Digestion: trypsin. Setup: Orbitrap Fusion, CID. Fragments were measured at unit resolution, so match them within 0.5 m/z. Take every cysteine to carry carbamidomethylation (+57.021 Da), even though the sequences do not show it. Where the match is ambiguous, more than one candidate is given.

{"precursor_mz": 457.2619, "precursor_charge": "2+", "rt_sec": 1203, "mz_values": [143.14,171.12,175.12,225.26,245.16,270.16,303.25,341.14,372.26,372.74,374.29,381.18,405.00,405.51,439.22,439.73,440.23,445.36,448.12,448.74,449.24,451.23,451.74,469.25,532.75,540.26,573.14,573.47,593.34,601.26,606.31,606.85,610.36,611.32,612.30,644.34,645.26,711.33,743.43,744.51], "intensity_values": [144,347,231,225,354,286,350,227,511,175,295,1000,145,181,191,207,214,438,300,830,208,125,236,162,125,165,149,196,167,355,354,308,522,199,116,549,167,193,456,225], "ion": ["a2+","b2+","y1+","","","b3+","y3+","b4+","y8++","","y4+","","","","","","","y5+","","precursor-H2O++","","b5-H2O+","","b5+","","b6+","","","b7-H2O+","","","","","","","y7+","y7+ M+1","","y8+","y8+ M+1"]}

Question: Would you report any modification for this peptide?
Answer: No modifications to list.

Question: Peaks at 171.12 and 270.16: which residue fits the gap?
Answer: For a gap of 99.04, the match is valine (V), with residue mass 99.07.

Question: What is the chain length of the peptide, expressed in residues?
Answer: Residue count: 10.

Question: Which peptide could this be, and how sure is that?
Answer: {"VAVAQAAGAR": "99%"}

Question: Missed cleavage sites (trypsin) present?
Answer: No.

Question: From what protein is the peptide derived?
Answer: PA domain-containing protein (AB1Y20_013609, A0AB34IG98), residues 186 to 195.